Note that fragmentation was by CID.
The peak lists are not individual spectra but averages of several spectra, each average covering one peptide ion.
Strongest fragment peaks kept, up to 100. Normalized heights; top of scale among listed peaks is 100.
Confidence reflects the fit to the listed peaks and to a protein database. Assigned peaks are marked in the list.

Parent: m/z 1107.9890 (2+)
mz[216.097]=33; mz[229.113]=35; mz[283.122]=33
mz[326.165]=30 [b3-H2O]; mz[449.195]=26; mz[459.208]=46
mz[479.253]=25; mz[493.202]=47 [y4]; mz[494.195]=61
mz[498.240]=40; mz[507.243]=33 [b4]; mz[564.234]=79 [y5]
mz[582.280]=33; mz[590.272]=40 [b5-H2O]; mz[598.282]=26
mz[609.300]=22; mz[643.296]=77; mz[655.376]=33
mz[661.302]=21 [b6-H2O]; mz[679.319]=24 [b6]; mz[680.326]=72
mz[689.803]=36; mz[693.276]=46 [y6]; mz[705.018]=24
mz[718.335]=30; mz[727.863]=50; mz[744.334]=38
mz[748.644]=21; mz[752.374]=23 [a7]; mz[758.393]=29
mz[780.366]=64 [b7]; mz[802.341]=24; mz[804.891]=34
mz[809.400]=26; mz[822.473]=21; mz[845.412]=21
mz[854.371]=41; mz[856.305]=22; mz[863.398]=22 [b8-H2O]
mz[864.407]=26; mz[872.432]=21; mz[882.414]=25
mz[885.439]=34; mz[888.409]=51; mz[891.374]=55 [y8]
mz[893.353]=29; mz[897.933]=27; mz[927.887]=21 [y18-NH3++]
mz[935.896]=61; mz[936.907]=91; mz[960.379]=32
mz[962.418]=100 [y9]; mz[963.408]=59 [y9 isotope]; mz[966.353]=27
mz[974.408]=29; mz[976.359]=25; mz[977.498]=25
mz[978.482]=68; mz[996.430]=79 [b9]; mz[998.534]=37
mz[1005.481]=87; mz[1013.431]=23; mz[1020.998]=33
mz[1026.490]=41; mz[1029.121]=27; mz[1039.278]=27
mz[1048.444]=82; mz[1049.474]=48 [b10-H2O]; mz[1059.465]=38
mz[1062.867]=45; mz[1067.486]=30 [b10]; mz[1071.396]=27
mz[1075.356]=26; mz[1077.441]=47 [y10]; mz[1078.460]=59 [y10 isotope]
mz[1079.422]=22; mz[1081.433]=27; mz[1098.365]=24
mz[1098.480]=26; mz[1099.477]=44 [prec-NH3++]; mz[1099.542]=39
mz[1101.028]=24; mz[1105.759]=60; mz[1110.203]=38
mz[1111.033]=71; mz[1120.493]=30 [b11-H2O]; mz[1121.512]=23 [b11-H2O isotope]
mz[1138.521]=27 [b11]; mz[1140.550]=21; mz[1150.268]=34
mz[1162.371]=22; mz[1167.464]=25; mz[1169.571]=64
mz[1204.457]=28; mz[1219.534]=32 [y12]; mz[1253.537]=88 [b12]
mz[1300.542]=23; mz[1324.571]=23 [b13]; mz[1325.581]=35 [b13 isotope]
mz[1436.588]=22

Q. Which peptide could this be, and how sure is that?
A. ETIYTATTDAADAPTEAC(cam)N(deam)AK
Est. probability: 99%

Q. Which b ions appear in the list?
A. b4, b6, b7, b9, b10, b11, b12 and b13.

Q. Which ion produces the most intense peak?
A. The ion at m/z 962.418 is y9, corresponding to the last 9 residues (APTEACNAK), charge 1+.

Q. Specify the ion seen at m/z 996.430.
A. Assignment for m/z 996.430: b9, i.e. the first 9 residues (ETIYTATTD), charge 1+.